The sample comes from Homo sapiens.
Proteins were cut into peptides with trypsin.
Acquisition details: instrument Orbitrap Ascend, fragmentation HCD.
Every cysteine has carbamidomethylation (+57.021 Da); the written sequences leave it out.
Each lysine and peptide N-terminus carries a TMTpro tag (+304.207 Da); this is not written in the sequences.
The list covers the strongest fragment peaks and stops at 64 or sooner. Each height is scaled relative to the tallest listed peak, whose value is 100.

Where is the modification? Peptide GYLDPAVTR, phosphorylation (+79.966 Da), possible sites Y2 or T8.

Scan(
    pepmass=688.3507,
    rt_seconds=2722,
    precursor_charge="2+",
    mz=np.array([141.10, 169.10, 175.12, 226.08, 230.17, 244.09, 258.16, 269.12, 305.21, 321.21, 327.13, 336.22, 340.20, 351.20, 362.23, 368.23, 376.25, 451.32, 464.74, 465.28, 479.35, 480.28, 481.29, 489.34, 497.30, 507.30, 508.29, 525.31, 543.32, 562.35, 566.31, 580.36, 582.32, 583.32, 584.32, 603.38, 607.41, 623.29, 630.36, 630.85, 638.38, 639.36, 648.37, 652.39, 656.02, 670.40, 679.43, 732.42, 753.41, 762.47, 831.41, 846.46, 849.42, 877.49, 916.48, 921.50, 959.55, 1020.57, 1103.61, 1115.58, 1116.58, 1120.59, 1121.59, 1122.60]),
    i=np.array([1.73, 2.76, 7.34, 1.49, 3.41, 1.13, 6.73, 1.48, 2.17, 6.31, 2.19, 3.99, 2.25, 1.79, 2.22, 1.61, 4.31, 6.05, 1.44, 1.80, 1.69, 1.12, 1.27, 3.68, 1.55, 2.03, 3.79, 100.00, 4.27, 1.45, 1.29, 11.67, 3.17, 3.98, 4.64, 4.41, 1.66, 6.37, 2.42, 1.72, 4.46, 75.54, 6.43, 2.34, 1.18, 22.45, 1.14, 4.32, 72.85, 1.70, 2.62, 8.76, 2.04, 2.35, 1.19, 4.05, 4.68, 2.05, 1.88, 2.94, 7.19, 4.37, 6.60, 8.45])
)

T8 fits y5 at 623.29, b3 at 638.38 and b4 at 753.41; the alternative, Y2, fails to. The modification is placed on T8, which gives GYLDPAVT[Phospho]R.

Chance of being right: 0.98
Peak labels: 525.31 [y5-H3PO4] | 639.36 [precursor-H3PO4²⁺] | 753.41 [b4] | 175.12 [y1] | 258.16 [y2-H3PO4] | 623.29 [y5] | 638.38 [b3] | 921.50 [b6] | 169.10 [PA internal] | 362.23 [b1] | 305.21 [intact tag] | 1020.57 [b7] | 1103.61 [b8-H3PO4] | 141.10 [PA-CO internal] | 497.30 [a2] | 916.48 [y8-H3PO4]